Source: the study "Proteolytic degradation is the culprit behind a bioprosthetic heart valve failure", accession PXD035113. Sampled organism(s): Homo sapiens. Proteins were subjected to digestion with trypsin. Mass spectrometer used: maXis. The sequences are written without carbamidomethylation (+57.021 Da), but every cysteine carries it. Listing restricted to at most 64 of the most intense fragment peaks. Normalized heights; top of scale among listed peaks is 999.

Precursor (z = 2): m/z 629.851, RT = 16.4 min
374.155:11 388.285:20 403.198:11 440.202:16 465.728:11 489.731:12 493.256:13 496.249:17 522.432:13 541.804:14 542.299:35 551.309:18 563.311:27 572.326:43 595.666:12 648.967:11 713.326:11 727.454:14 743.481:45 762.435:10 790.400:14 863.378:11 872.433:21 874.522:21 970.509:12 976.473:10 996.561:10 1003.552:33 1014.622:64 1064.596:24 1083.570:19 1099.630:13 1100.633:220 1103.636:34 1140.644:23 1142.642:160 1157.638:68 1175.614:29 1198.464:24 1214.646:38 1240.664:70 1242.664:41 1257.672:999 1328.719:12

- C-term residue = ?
  It is lysine (K).

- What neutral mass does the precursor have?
  The value is 1257.687 Da, the product of (m/z − 1.00728) and 2.

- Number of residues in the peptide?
  The peptide is 11 residues long.

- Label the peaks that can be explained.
  388.285	y3 +LKK
743.481	y6 +QNI
874.522	y7 +M
1003.552	y8 +E
1100.633	y9 +P
1157.638	y10 +G
1083.570	y9-NH3
541.804	y9-H2O(2+)
542.299	y9-NH3(2+)

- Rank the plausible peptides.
  1) TGPEMQNILKK [90%]

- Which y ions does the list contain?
  y3, y6, y7, y8, y9 and y10.

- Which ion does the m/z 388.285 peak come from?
  m/z 388.285 = y3; the last 3 residues (LKK), charge 1+.